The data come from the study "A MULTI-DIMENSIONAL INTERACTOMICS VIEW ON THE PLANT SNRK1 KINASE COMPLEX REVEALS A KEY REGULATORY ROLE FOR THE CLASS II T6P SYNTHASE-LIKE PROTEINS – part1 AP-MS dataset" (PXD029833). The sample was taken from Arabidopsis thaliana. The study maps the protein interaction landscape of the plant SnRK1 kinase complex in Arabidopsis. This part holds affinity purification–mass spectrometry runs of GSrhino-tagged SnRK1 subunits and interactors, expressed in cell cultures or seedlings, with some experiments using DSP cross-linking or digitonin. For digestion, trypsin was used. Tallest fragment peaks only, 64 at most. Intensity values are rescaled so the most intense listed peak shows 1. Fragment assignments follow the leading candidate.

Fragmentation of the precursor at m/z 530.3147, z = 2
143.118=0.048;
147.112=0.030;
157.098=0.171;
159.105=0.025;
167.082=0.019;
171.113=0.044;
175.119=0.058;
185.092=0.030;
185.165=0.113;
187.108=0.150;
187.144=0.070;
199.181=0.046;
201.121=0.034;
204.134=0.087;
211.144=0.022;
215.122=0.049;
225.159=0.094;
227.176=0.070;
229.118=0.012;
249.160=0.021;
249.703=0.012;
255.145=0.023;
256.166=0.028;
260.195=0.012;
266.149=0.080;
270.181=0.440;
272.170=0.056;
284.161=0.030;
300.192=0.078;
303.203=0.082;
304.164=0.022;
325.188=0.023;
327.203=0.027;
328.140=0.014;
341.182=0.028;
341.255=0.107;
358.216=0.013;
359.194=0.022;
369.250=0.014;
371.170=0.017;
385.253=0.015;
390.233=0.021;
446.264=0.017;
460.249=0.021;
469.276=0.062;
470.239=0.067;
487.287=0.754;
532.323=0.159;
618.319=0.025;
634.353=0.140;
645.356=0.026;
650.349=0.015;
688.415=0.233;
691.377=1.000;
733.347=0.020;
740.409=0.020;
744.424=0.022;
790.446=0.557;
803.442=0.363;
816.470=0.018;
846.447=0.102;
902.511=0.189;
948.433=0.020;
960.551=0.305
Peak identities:
147.112  y1+ +K
204.134  y2+ +G
303.203  y3+ +V
390.233  y4+ +S
487.287  y5+ +P
634.353  y6+ +F
691.377  y7+ +G
790.446  y8+ +V
960.551  y10+ +GL
157.098  b2+ +VG
270.181  b3+ +L
369.250  b4+ +V
187.108  y2-NH3+
469.276  y5-H2O+
341.255  a4+
143.118  GL-CO internal
167.082  PS-H2O internal
171.113  GL internal
185.092  PS internal
266.149  PSV-H2O internal
284.161  PSV internal
304.164  VGF internal
327.203  GLVG internal
341.182  PSVG internal
Leading candidate: VGLVGFPSVGK
Certainty: 0.99
Theoretical neutral mass: 1058.6124 Da; Error: +2.3 ppm; Matched intensity: 65%; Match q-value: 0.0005; Protein: Developmentally-regulated G-protein 3 (DRG3, Q9SVA6); Position in protein: 68-78; Taxon: Arabidopsis thaliana; Observed mass: 1058.615 Da